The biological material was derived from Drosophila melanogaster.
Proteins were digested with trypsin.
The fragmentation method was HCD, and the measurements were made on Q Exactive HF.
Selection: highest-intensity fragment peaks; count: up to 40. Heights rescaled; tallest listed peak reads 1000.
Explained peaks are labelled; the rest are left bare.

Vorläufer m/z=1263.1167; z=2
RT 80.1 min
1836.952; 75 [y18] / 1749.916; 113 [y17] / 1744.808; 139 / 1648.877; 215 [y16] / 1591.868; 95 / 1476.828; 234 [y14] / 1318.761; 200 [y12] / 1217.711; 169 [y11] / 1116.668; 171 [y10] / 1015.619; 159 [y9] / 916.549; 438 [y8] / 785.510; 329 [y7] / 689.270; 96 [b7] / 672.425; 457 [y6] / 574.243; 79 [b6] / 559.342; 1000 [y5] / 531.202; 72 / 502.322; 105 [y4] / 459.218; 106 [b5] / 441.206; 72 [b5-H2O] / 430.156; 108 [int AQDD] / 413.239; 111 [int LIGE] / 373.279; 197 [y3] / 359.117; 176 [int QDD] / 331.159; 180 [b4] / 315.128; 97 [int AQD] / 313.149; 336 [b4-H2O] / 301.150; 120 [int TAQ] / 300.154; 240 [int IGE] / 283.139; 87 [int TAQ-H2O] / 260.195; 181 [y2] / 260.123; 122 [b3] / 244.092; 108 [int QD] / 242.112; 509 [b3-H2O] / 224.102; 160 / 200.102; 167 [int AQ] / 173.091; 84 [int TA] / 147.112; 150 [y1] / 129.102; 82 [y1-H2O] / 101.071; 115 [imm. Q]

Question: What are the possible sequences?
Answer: ASTAQDDSTGDGTTTTVMLIGELLK (prob. 0.99)

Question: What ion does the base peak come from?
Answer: Identity of m/z 559.342: y5 - the last 5 residues (GELLK), charge 1+.

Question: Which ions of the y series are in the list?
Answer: y1, y2, y3, y4, y5, y6, y7, y8, y9, y10, y11, y12, y14, y16, y17 and y18.

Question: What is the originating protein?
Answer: Chaperonin containing TCP1 subunit 6 (CCT6, Q9VXQ5), residues 80 to 104.

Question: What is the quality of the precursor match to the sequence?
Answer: We calculate m/z 1263.1180, so the error is -1.0 ppm.